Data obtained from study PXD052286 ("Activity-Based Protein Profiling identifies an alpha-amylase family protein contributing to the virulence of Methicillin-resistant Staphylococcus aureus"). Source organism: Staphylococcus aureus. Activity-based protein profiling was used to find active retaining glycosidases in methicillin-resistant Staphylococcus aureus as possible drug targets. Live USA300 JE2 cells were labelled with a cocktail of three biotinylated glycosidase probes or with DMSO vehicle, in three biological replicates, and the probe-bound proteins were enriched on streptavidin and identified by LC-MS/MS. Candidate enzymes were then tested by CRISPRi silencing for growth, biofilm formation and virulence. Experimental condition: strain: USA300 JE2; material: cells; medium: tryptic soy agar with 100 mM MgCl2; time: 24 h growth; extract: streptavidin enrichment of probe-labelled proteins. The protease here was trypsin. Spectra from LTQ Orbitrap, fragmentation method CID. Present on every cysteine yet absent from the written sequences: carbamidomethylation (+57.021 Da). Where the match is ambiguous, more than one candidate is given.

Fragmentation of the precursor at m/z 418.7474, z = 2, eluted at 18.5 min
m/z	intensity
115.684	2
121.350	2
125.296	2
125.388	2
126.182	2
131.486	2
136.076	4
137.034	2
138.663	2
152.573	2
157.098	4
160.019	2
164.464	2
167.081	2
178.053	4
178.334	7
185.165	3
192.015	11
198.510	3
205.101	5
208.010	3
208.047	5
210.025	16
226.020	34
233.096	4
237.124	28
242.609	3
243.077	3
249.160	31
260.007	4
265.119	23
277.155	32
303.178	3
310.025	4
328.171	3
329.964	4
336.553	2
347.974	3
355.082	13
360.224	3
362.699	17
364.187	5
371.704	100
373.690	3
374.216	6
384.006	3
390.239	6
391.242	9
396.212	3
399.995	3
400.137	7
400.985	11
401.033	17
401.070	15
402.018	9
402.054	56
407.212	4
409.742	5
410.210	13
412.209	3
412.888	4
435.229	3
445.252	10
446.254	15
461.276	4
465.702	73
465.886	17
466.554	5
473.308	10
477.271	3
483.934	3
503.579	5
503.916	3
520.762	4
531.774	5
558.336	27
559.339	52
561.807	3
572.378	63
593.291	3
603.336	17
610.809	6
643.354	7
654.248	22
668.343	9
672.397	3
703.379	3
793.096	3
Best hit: TYVLVNK - 60%
Ions assigned: {"y3": 360.224, "y4": 473.308, "y5": 572.378, "b2": 265.119, "b3": 364.187, "b4": 477.271, "a2": 237.124, "p-H2O++": 409.742, "Imm-Y": 136.076}